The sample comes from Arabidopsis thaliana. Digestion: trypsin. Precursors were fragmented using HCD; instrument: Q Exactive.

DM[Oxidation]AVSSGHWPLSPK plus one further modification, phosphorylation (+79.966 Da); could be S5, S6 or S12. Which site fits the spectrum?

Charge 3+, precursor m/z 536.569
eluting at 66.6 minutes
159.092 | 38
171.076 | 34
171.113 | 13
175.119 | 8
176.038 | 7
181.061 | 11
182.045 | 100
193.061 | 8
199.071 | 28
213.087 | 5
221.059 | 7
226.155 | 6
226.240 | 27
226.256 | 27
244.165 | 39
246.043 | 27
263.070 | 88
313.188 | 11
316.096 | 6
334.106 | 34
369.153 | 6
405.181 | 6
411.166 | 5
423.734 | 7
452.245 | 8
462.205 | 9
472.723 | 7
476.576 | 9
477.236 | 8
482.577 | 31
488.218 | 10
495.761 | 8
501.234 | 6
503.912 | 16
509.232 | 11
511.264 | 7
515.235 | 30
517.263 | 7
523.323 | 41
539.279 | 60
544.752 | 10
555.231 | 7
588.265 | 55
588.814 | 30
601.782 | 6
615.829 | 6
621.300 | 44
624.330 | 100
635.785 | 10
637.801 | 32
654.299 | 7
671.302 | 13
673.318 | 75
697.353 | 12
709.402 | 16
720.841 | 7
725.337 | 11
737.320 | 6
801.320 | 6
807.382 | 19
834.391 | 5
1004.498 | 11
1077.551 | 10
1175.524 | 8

There is a fit between y7^2+ at 472.723, y5 at 621.300 and y6 at 807.382 and S12, and none between y7^2+ at 472.723, y5 at 621.300 and y6 at 807.382 and S6. y9^2+ at 544.752, y5 at 621.300 and y6 at 807.382 will fit S12 but will not fit S5. The modification is on S12: DM[Oxidation]AVSSGHWPLS[Phospho]PK.

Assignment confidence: very high, 99%
Ions assigned: y12-98^2+ at 624.330, b2 at 263.070, y12^2+ at 673.318, y10-98^2+ at 539.279, y10^2+ at 588.265, y5 at 621.300, y5-98 at 523.323, y2 at 244.165, immonium W at 159.092, b3 at 334.106, y11^2+ at 637.801, y11-98^2+ at 588.814, precursor-64^3+ at 515.235, b2-64 at 199.071, y6 at 807.382, precursor-98^3+ at 503.912, y6-98 at 709.402, int AV at 171.113, y3-98 at 313.188, y9^2+ at 544.752, y10-98 at 1077.551, y10 at 1175.524, y9-98^2+ at 495.761, y8-98^2+ at 452.245, y7-98^2+ at 423.734, y7^2+ at 472.723, int M[Oxidation]AVS at 405.181, b8 at 801.320, y8^2+ at 501.234, int SSGH at 369.153, b8-64 at 737.320, b3-18 at 316.096, y2-18 at 226.155, y3 at 411.166